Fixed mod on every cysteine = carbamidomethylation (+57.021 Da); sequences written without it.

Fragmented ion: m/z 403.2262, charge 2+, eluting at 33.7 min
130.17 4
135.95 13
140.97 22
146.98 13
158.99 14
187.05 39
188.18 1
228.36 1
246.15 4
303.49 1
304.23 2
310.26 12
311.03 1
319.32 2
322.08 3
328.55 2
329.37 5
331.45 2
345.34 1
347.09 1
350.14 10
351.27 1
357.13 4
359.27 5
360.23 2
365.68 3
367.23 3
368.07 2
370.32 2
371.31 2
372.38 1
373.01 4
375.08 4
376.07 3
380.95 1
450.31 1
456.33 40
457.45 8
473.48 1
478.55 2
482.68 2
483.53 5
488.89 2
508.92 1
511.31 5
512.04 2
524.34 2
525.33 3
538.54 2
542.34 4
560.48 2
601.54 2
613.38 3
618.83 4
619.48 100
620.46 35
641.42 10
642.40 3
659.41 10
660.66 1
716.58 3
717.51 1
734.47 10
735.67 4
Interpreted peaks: 130.17 = y1-NH3; 135.95 = immonium Y; 146.98 = y1; 158.99 = a2; 187.05 = b2; 246.15 = y2; 310.26 = y5++; 322.08 = a3; 350.14 = b3; 351.27 = b3 isotope; 359.27 = y3; 360.23 = y3 isotope; 456.33 = y4; 457.45 = y4 isotope; 542.34 = b5-H2O; 619.48 = y5; 620.46 = y5 isotope; 641.42 = b6-H2O; 642.40 = b6-H2O isotope; 659.41 = b6; 734.47 = y6; 735.67 = y6 isotope
Peptide: ADYPLVK, probability 99%
Modified residues: none
Monoisotopic mass: 804.4382 Da
Precursor error: -0.4 ppm
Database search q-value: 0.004
Source protein: Zona pellucida glycoprotein 1 (ZP1, A0A8V0Z7G6)
Protein positions: 835-841
Protein's organism: Gallus gallus
Precursor neutral mass: 804.438 Da
Termini: one end was not made by the enzyme
Stretches of unproven order: none

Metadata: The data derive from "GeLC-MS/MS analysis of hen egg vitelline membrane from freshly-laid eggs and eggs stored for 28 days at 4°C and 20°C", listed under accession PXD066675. The sample was taken from Gallus gallus. Experimental condition: strain: Lohmann Tradition laying hens; material: egg vitelline membrane; time: 28 days storage; treatment: storage at 20 °C. The digest was prepared with trypsin. Note that the instrument was LTQ Orbitrap Velos. Fragment m/z values are accurate only to about 0.5.